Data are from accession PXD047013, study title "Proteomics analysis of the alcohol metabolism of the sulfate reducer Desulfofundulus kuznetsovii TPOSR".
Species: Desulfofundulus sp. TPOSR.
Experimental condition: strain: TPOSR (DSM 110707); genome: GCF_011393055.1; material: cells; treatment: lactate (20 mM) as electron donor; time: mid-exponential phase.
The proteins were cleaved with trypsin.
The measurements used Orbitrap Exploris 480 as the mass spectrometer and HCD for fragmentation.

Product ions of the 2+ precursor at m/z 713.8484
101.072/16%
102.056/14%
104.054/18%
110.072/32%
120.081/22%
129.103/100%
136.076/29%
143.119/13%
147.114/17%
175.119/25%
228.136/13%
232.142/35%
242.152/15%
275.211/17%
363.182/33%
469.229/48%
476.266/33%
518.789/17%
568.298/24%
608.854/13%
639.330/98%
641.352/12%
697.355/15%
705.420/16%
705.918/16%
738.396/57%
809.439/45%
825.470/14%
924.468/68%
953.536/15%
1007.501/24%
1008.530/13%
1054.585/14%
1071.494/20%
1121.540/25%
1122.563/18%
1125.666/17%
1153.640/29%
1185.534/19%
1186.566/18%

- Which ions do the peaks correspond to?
  m/z 101.072: a2
m/z 104.054: immonium M
m/z 136.076: immonium Y
m/z 175.119: y1
m/z 228.136: int IN
m/z 232.142: y2
m/z 242.152: b3
m/z 363.182: y3
m/z 476.266: y4
m/z 639.330: y5
m/z 738.396: y6
m/z 809.439: y7
m/z 924.468: y8
m/z 1007.501: y9-64
m/z 1071.494: y9
m/z 1121.540: y10-64
m/z 1185.534: y10

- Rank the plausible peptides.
  AGINM(ox)DAVYLMGR, very high, 99%

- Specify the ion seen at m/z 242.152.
  Assignment for m/z 242.152: b3, i.e. the first 3 residues (AGI), charge 1+.